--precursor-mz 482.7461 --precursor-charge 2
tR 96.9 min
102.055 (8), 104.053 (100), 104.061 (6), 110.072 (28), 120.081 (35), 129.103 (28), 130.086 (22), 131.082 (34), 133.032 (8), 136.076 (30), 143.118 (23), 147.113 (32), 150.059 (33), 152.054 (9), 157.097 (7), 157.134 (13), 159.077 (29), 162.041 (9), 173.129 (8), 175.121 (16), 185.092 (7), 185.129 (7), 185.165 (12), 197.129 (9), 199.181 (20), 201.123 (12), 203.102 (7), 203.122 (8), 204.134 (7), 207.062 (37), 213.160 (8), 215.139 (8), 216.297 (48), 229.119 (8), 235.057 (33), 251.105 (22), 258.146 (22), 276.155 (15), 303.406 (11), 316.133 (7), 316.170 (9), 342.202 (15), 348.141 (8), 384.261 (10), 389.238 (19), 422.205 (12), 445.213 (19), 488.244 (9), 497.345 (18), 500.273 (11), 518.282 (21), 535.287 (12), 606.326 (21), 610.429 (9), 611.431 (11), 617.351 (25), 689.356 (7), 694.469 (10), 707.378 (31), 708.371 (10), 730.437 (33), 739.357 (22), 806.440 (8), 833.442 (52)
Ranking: {"MCLVEIEK": 0.99}
Modifications: none
Elemental formula: C41H73N9O13S2
Bond coverage: 7 of 7
Source protein: NADH-ubiquinone oxidoreductase 75 kDa subunit, mitochondrial (NDUFS1, P28331)
Position in protein: 77-84
Observed mass: 963.478 Da
Matched peaks: 102.055 [imm E], 104.053 [imm M], 129.103 [y1-H2O], 130.086 [y1-NH3], 147.113 [y1], 207.062 [a2], 235.057 [b2], 258.146 [y2-H2O], 276.155 [y2], 316.170 [CLV internal], 342.202 [LVE internal], 348.141 [b3], 389.238 [y3], 445.213 [CLVE internal], 500.273 [y4-H2O], 518.282 [y4], 617.351 [y5], 730.437 [y6], 833.442 [y7]

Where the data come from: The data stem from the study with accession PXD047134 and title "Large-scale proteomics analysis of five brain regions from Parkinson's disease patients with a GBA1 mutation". Organism(s): Homo sapiens. Sample conditions: material: brain tissue; clinical group: idiopathic Parkinson's disease. The enzyme used for digestion was trypsin. Which instrument and fragmentation? Q Exactive HF and HCD.